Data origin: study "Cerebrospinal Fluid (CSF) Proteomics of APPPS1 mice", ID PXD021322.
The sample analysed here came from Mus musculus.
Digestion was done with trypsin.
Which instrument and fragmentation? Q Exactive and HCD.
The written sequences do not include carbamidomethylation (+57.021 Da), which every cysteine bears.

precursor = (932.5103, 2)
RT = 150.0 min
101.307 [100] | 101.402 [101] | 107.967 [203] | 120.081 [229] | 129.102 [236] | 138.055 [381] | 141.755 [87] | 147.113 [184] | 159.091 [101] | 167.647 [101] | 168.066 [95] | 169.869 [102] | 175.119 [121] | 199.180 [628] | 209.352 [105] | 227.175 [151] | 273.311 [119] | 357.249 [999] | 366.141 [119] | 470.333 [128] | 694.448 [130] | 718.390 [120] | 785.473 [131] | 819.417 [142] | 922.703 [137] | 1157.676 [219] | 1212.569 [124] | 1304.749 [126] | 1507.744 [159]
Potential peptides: {"ILSDMFSTEKEILPLK": "90%"}
Modified residues: none
Molecular formula: C85H142N18O26S
Theoretical neutral mass: 1863.0063 Da
Precursor error: -0.2 ppm
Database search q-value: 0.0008
Protein: Carboxylesterase 1C (Ces1c, P23953)
Location: 96-111
Precursor neutral mass: 1863.006 Da
Order not fixed by the main ion series: S3-D4, S7-I12, P14-L15
What each peak is:
357.249 y3
199.180 a2
129.102 y1-H2O
120.081 Imm-F
1157.676 y10
147.113 y1
227.175 b2
819.417 y14++
694.448 y6-H2O
470.333 y4
1304.749 y11
718.390 y12++